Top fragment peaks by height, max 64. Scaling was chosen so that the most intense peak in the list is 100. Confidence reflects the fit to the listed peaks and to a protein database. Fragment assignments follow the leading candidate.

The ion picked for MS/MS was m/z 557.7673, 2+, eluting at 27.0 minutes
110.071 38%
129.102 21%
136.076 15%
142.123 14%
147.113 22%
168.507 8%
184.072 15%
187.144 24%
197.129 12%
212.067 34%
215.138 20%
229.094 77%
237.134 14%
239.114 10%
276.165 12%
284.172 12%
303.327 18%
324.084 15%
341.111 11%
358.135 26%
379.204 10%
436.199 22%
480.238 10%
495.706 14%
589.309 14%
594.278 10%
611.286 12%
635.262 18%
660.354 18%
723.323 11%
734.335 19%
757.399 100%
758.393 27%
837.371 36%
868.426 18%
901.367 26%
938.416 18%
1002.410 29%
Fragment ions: 757.399 y7+, 229.094 b2+, 110.071 imm(H), 212.067 b2-NH3+, 358.135 b3+, 147.113 y1+, 129.102 y1-H2O+, 868.426 y8-H2O+, 589.309 y5+, 284.172 y2+, 341.111 b3-NH3+, 379.204 y7++, 239.114 TH internal
Best candidate: NNEPAGFTHK
Certainty: high
PTMs: none; Formula: C48H71N15O16; Calculated mass: 1113.5203 Da; Explained intensity: 47%; Cleavages seen: 5 of 9; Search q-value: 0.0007; Order not shown by the fragments: P4-A5, G6-T8

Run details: The enzyme used for digestion was trypsin. Precursors were fragmented using HCD.